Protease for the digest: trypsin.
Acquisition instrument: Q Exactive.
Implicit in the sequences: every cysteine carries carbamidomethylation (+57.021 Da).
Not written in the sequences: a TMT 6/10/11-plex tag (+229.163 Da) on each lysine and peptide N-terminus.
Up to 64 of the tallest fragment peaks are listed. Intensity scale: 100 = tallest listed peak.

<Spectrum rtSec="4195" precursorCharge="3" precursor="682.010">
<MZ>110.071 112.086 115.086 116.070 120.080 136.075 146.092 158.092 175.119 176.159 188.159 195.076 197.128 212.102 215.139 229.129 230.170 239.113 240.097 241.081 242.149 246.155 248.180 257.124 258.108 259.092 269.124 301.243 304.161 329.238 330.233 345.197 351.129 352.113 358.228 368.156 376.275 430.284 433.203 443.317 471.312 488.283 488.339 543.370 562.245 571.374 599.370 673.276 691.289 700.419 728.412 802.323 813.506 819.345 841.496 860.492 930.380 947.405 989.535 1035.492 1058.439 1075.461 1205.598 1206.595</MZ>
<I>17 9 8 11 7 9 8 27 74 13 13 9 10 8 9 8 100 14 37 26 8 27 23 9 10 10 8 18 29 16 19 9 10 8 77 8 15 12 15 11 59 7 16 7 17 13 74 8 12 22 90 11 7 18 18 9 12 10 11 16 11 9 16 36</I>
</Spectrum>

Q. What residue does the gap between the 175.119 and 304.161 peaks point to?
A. Observed 129.042, residue mass 129.043, matched to glutamate (E).

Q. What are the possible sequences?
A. QLQELQQQQEEEER
Confidence in the match: 99%

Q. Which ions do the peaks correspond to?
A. y1 175.119, y2 304.161, y3 433.203, y4 562.245, y5 691.289, y6 819.345, y7 947.405, y8 1075.461, b1 358.228, b2 471.312, b3 599.370, b4 728.412, b5 841.496, y1-NH3 158.092, y5-H2O 673.276, y6-NH3 802.323, y7-NH3 930.380, y8-NH3 1058.439, a1 330.233, a2 443.317, a3 571.374, a4 700.419, a5 813.506, int(QQ-CO) 229.129, int(QE-H2O) 240.097, int(EE-H2O) 241.081, int(LQ) 242.149, int(QQ) 257.124, int(QE) 258.108, int(EE) 259.092, immonium R-NH3 112.086, cleaved tag 230.170

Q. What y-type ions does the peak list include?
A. y1, y2, y3, y4, y5, y6, y7 and y8.

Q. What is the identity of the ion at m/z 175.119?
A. The ion at m/z 175.119 is y1, corresponding to the last residue (R), charge 1+.

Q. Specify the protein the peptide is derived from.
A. Nitric oxide-associated protein 1 (NOA1, Q8NC60), residues 90 to 103.